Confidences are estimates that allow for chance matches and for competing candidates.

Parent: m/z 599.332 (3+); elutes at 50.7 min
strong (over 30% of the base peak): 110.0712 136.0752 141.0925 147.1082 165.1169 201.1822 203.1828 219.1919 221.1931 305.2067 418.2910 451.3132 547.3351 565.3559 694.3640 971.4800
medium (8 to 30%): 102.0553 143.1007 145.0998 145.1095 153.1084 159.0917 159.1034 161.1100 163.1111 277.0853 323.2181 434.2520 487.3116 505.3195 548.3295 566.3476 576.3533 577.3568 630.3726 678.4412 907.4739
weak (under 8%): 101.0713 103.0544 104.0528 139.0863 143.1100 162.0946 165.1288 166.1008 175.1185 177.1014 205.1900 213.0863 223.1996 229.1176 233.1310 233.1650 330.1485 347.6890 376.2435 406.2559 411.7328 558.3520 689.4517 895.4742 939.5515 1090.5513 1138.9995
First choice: (+304.21)-LEM(+15.99)YGGFLNK(+304.21)
Certainty: 99%
Mods: an iTRAQ 8-plex tag on the N-terminus, oxidation on M3 and an iTRAQ 8-plex tag on K10
Chemical formula: C68[13C]14H130N18[15N]2O22S
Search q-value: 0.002
Neutral mass: 1794.974 Da
Fragment matches: 102.0553 imm. E | 104.0528 imm. M | 136.0752 imm. Y | 418.2910 b1 | 451.3132 y1 | 547.3351 b2 | 548.3295 y2-NH3 | 565.3559 y2 | 630.3726 b3-CH4SO | 678.4412 y3 | 694.3640 b3 | 907.4739 b6-CH4SO | 939.5515 y6 | 971.4800 b6

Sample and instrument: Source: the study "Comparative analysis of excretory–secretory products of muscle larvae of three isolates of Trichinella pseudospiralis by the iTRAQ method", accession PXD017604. Sampled organism(s): Trichinella pseudospiralis. Recorded for this sample: material: excretory-secretory products of muscle larvae; time: muscle larva stage; isolates mixed: USA, Australia, Russia (2 channels each). Enzyme: trypsin. Instrument for these spectra: Q Exactive.